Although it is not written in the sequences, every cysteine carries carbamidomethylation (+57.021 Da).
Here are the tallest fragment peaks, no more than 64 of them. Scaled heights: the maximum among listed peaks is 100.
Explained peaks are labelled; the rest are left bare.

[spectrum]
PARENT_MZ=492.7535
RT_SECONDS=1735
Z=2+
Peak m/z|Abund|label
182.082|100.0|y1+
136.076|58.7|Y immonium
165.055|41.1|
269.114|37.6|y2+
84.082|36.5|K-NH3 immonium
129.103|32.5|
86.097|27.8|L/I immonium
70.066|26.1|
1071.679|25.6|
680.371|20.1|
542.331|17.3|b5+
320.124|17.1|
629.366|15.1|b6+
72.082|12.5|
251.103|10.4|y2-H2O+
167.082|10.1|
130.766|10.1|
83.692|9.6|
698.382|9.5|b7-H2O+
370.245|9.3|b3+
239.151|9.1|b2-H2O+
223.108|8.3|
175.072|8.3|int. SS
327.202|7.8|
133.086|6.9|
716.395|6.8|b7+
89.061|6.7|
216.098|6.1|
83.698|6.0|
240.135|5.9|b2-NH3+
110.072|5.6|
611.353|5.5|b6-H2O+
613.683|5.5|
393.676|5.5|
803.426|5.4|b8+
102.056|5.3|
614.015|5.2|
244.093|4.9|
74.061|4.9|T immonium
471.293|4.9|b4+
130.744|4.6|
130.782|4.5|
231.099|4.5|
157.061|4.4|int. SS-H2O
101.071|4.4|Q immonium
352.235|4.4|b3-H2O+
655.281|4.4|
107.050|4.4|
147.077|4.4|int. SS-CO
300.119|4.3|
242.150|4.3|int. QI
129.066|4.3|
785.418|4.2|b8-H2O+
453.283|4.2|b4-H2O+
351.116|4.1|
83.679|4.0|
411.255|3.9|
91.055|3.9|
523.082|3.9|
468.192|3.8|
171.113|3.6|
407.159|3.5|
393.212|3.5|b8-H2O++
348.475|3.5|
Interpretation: KQITASSSY
Estimated confidence: high
Modified residues: none; Calculated monoisotopic mass: 983.4924 Da; Matched intensity: 54%; Neutral mass: 983.492 Da

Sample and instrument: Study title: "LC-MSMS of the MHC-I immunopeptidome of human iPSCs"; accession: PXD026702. Sample species: Homo sapiens. Recorded for this sample: strain: Fibro-iPSC; material: cells; treatment: interferon gamma; dose: 40 ng/mL; time: 72 hours; extract: MHC class I immunoprecipitation (W6/32). Peptides analyzed as is, no protease digest. Source instrument: Q Exactive HF.